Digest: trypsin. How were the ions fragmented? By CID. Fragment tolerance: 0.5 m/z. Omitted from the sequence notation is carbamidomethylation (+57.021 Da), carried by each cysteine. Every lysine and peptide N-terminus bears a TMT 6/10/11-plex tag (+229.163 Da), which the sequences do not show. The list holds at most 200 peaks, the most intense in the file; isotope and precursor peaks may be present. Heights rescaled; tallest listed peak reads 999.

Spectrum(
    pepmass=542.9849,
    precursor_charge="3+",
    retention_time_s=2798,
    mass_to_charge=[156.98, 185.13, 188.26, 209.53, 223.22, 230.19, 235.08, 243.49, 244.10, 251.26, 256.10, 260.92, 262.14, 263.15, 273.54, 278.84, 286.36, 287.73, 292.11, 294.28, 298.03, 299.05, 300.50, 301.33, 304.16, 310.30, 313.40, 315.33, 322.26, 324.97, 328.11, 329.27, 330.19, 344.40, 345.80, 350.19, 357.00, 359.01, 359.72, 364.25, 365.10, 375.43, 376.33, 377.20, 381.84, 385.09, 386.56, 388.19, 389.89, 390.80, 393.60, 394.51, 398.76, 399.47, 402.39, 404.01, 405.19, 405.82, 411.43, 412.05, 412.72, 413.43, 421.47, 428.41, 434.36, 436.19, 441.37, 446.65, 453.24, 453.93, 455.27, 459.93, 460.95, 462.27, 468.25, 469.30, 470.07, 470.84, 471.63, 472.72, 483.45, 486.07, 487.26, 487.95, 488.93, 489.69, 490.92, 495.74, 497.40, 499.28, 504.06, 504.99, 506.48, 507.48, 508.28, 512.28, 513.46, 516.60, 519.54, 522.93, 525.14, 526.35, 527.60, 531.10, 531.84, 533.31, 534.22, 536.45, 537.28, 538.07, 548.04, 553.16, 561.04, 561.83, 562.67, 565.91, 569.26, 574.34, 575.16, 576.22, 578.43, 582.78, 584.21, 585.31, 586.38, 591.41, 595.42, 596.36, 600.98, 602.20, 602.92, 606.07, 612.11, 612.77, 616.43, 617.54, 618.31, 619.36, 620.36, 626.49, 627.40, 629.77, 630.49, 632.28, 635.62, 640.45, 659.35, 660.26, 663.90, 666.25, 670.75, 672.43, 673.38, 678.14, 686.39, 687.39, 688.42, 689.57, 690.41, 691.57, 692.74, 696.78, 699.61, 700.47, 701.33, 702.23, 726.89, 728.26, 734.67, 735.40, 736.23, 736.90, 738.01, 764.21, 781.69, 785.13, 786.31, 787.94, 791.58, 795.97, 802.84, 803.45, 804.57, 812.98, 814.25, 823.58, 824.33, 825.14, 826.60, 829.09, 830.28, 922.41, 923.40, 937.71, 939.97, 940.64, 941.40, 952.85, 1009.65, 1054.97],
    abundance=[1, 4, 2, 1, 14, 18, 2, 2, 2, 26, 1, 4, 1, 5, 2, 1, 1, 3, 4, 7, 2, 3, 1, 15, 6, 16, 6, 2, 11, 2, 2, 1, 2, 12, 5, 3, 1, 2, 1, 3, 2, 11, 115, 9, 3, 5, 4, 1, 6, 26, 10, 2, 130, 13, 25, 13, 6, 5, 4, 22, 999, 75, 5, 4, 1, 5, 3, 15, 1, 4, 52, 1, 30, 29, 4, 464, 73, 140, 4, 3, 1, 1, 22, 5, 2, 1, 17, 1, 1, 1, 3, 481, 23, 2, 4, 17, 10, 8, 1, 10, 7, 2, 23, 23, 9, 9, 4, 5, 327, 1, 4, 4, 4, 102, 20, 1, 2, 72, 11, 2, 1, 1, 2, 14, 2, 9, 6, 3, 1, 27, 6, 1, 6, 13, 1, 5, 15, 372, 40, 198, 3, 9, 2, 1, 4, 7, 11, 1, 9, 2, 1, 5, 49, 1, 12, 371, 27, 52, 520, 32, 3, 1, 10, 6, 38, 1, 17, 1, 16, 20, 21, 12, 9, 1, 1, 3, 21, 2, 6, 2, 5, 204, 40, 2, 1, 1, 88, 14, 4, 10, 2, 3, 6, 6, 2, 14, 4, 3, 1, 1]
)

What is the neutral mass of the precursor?
1625.933 Da. Working: subtract the proton mass 1.00728 from the m/z, then multiply by 3.

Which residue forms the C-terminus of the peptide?
Residue: lysine (K).

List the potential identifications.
{"ACLLHLANEK": 0.99}

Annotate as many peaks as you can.
376.33 y1, 619.36 y3, 690.41 y4, 803.45 y5, 402.39 y5^2+, 470.84 y6^2+, 574.34 b3, 687.39 b4, 824.33 b5, 412.72 b5^2+, 469.30 b6^2+, 504.99 b7^2+, 561.83 b8^2+, 626.49 b9^2+, 487.26 y2-18, 673.38 y4-17, 537.28 precursor-18^3+, 377.20 y1 isotope, 575.16 b3 isotope, 620.36 y3 isotope, 688.42 b4 isotope, 691.57 y4 isotope, 804.57 y5 isotope, 825.14 b5 isotope